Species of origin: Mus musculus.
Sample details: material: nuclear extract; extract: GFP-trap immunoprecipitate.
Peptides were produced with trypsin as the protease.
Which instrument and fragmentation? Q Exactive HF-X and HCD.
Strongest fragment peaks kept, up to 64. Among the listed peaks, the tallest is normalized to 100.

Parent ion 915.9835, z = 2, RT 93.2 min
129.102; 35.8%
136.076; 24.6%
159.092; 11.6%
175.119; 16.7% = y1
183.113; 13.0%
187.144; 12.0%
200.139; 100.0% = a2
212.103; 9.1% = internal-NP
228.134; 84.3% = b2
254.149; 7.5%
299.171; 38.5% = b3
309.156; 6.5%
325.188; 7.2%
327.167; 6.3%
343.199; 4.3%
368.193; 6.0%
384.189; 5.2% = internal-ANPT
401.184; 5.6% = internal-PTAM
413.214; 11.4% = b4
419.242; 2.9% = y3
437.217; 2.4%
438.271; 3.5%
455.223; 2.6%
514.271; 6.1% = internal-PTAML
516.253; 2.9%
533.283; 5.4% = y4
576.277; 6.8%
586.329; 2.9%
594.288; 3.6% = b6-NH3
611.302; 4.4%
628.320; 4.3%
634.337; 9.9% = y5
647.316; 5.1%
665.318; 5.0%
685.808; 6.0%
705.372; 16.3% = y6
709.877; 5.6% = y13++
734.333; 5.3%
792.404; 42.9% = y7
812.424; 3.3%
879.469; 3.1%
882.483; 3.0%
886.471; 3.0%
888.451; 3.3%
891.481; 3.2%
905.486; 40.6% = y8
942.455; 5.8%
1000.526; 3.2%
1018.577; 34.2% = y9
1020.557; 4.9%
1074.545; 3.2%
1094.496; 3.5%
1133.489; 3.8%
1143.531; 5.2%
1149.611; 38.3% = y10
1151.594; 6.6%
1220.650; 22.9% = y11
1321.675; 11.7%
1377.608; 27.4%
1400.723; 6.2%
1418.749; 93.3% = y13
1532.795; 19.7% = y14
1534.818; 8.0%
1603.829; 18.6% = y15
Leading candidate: NIANPTAMLLSATNMLR
Reliability: 0.99
Other candidates: none in contention
Chemical formula: C77H135N23O24S2
Mass error: +1.8 ppm
Explained intensity: 68%
Bond coverage: 13 of 16
Protein's organism: Mus musculus
Residues whose order the peaks leave open: N1-I2, P5-T6, M15-L16